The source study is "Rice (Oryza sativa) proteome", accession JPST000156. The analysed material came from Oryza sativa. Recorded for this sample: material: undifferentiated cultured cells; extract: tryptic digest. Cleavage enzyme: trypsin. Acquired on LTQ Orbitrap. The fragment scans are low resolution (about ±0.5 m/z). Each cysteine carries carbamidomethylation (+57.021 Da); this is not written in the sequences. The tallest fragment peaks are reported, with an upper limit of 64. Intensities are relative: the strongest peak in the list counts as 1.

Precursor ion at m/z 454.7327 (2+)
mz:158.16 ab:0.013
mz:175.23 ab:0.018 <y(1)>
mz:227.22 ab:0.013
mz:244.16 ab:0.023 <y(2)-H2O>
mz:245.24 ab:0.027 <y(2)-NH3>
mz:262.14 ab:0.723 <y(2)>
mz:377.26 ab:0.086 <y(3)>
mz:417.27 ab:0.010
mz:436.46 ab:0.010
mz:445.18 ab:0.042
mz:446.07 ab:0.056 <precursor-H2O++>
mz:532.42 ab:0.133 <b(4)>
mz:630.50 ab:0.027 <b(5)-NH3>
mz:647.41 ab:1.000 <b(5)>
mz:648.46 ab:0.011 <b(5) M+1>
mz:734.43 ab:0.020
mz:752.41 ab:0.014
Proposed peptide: RLFDDSR
Probability: 99%
Alternatives: none close
Modifications: none; Formula: C38H61N13O13; Calculated mass: 907.4512 Da; Share of listed intensity explained: 95%; Backbone bonds with an ion: 3 of 6